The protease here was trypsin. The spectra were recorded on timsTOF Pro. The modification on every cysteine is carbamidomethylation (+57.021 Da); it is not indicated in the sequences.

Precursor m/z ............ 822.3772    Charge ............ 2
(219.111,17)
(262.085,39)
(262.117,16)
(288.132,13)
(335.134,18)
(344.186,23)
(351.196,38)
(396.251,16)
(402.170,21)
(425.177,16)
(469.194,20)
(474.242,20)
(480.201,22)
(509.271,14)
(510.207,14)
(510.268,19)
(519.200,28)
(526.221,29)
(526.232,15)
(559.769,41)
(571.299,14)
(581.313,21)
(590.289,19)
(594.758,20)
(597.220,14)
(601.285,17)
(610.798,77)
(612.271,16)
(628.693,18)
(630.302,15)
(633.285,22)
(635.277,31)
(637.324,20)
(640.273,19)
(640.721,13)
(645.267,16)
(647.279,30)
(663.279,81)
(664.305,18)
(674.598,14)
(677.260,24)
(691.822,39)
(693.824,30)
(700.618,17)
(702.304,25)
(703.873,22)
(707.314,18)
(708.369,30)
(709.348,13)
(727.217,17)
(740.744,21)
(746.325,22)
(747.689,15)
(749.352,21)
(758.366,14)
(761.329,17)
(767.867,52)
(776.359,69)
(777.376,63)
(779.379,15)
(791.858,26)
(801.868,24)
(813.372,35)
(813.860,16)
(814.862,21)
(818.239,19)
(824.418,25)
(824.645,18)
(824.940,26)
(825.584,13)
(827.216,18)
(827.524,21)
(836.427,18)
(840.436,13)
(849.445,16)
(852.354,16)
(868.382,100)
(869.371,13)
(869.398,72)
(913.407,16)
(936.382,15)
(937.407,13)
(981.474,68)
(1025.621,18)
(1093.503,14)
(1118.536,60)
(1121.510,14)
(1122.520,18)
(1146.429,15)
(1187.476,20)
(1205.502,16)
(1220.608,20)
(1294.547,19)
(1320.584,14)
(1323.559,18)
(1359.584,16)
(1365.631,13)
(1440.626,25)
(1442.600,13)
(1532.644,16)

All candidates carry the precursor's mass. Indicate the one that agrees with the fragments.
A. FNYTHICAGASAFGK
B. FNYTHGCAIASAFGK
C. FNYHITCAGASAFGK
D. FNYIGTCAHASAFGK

The answer is FNYTHICAGASAFGK, option A.

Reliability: 99%
Assignments:
868.382  y9
663.279  b5
776.359  b6
981.474  y10
1118.536  y11
559.769  y11^2+
691.822  y13^2+
351.196  y3
813.372  p-18^2+
647.279  b12^2+
708.369  y8
1440.626  b13
637.324  y7
601.285  y12-18^2+
645.267  b5-18
262.117  b2
425.177  b3
1205.502  b11-17
813.860  p-17^2+
936.382  b7
526.232  b4
509.271  y5
758.366  b6-18
1365.631  y13-17